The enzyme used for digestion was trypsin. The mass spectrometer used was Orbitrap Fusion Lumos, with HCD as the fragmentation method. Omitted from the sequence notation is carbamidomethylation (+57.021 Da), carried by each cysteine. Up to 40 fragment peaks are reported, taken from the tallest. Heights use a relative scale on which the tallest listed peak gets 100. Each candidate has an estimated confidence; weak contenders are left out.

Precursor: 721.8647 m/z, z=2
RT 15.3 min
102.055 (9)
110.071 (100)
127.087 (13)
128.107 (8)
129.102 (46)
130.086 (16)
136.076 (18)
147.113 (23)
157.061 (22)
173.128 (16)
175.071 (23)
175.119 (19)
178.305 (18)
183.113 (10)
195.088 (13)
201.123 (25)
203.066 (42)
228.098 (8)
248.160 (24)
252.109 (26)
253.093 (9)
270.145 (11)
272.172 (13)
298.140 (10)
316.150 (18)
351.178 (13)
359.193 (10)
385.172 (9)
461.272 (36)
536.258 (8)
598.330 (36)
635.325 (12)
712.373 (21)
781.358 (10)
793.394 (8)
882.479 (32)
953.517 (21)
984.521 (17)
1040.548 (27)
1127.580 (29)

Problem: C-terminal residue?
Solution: K = lysine.

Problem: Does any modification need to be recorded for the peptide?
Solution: No modification to report.

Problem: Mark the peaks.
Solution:
147.113	y1 +K
248.160	y2 +T
461.272	y5 +GGV
598.330	y6 +H
712.373	y7 +N
882.479	y9 +GL
953.517	y10 +A
1040.548	y11 +S
1127.580	y12 +S
203.066	b2 +SD
316.150	b3 +L
129.102	y1-18
130.086	y1-17
298.140	b3-18
385.172	b4-18
175.071	a2
173.128	internal-LS-28
183.113	internal-LS-18
195.088	internal-HG
201.123	internal-LS
252.109	internal-NH
351.178	internal-HGGV
359.193	internal-LSSA
110.071	imm(H)

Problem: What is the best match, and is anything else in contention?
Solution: {"SDLSSAGLNHGGVTK": "99%"}